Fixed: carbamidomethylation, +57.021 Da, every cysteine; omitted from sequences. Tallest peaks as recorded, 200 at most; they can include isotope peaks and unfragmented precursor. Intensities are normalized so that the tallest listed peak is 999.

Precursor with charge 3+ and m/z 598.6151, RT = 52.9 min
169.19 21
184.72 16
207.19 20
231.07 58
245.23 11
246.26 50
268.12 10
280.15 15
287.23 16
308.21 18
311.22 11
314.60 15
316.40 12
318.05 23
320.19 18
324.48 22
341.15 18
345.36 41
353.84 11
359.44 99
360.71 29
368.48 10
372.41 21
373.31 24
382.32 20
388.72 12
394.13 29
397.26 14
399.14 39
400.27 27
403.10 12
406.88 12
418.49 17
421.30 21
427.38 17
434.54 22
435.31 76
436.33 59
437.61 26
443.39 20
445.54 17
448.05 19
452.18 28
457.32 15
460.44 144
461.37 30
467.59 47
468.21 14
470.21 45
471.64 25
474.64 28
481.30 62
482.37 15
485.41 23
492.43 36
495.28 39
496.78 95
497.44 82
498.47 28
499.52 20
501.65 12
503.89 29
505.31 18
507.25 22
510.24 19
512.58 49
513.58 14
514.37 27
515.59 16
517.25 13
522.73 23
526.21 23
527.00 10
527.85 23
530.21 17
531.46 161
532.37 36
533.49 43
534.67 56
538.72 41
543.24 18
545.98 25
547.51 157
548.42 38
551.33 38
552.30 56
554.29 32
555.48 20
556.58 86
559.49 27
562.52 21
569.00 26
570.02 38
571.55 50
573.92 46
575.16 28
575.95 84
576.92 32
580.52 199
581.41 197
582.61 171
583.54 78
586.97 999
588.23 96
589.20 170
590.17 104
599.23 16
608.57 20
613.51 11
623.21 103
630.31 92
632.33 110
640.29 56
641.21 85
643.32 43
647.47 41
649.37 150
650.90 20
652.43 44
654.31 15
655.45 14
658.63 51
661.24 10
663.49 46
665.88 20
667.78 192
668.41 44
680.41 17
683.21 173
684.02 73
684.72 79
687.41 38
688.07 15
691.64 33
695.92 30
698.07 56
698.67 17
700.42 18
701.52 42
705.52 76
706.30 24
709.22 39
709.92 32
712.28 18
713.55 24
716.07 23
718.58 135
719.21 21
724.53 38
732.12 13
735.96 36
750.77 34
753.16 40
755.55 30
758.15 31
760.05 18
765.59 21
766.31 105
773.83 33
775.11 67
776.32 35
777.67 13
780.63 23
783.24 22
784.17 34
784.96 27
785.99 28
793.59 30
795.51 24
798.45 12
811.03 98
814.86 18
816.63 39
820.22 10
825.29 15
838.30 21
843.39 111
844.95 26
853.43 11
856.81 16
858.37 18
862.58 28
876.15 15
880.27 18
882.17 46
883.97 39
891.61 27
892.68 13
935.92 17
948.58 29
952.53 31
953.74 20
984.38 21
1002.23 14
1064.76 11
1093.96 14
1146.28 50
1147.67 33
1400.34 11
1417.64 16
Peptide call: LNGN(-17.03)DWCGTYVATIAR 45% / LN(-17.03)GNDWCGTYVATIAR 20%
Localization is not certain.
Peak assignments under the best match: 246.26 -> y2; 359.44 -> y3; 460.44 -> y4; 461.37 -> y4 isotope; 497.44 -> b5; 498.47 -> b5 isotope; 531.46 -> y5; 532.37 -> y5 isotope; 547.51 -> y10-H2O^2+; 556.58 -> y10^2+; 623.21 -> b11-H2O^2+; 630.31 -> y6; 632.33 -> b11^2+; 649.37 -> y11^2+; 667.78 -> b12^2+; 683.21 -> b6; 684.02 -> b6 isotope; 718.58 -> b13^2+; 793.59 -> y7; 843.39 -> b7

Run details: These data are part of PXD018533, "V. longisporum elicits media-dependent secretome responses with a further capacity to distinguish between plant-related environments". The sample was sourced from Verticillium longisporum. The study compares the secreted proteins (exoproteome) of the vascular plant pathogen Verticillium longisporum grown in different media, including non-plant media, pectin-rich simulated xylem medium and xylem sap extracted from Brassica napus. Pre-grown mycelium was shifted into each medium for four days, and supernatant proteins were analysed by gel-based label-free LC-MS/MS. Recorded for this sample: strain: Vl43; material: culture supernatant (exoproteome); medium: simulated xylem medium; time: 4 days in test medium after 4 days pre-culture. The protease used was trypsin. Fragment spectra were generated by CID and measured on LTQ Orbitrap Velos. Low-resolution MS/MS; allow 0.5 m/z on fragment masses.